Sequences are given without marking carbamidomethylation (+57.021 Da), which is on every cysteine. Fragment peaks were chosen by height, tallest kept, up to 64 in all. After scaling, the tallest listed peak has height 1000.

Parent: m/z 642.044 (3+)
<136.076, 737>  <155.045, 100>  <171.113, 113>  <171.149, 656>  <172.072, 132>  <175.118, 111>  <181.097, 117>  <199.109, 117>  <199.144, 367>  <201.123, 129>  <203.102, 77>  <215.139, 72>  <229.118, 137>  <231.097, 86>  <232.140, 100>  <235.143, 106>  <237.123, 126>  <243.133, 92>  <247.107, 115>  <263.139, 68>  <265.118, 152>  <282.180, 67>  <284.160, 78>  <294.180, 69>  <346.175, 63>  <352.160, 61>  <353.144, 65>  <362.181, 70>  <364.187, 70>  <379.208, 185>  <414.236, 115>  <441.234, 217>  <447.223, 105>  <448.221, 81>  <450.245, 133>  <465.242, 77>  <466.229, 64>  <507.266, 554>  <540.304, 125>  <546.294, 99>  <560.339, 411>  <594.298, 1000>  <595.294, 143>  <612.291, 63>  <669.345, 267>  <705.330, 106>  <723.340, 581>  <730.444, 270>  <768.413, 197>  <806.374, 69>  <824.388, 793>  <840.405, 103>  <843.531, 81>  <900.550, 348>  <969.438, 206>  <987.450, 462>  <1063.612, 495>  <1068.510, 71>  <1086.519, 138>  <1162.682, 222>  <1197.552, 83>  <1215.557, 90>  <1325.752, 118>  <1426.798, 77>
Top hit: VVVSLTYVYGIGLPTSKK
Assignment confidence: 0.99
Next best: n/a
Bonds covered: 9 of 17 | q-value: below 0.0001 | From protein: Small ribosomal subunit protein uS13 (rpsM, Q8DS35) | Protein's organism: Streptococcus mutans | Observed mass: 1923.110 Da
Identified fragments:
<136.076, 737> [immonium Y]  <155.045, 100> [?]  <171.113, 113> [?]  <171.149, 656> [a2]  <172.072, 132> [?]  <175.118, 111> [?]  <181.097, 117> [?]  <199.109, 117> [?]  <199.144, 367> [b2]  <201.123, 129> [?]  <203.102, 77> [?]  <215.139, 72> [?]  <229.118, 137> [?]  <231.097, 86> [?]  <232.140, 100> [?]  <235.143, 106> [?]  <237.123, 126> [?]  <243.133, 92> [?]  <247.107, 115> [?]  <263.139, 68> [?]  <265.118, 152> [?]  <282.180, 67> [?]  <284.160, 78> [?]  <294.180, 69> [?]  <346.175, 63> [int(TYV-H2O)]  <352.160, 61> [?]  <353.144, 65> [?]  <362.181, 70> [?]  <364.187, 70> [int(TYV)]  <379.208, 185> [?]  <414.236, 115> [int(PTSK)]  <441.234, 217> [?]  <447.223, 105> [?]  <448.221, 81> [?]  <450.245, 133> [?]  <465.242, 77> [?]  <466.229, 64> [?]  <507.266, 554> [?]  <540.304, 125> [?]  <546.294, 99> [?]  <560.339, 411> [y5]  <594.298, 1000> [?]  <595.294, 143> [?]  <612.291, 63> [?]  <669.345, 267> [?]  <705.330, 106> [?]  <723.340, 581> [?]  <730.444, 270> [y7]  <768.413, 197> [?]  <806.374, 69> [?]  <824.388, 793> [?]  <840.405, 103> [?]  <843.531, 81> [y8]  <900.550, 348> [y9]  <969.438, 206> [?]  <987.450, 462> [?]  <1063.612, 495> [y10]  <1068.510, 71> [?]  <1086.519, 138> [?]  <1162.682, 222> [y11]  <1197.552, 83> [?]  <1215.557, 90> [?]  <1325.752, 118> [y12]  <1426.798, 77> [y13]
Probably mixed in: GNPTLEVEVYTESGAFGR (3+), giving b2 = 172.07; y1 = 175.12; y2 = 232.14; y3 = 379.21; y4 = 450.25; y5 = 507.27; y6 = 594.30; y7 = 723.34; y8 = 824.39; b8 = 840.41; y9 = 987.45; y10 = 1086.52; y11 = 1215.56

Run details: The biological material was derived from Streptococcus mutans serotype C. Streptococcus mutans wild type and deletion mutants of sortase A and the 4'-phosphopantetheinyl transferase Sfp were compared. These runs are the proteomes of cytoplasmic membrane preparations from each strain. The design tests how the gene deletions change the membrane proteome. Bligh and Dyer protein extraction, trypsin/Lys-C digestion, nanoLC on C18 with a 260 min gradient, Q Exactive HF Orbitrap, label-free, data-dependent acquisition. The protease used was trypsin. The spectra were recorded on Q Exactive HF.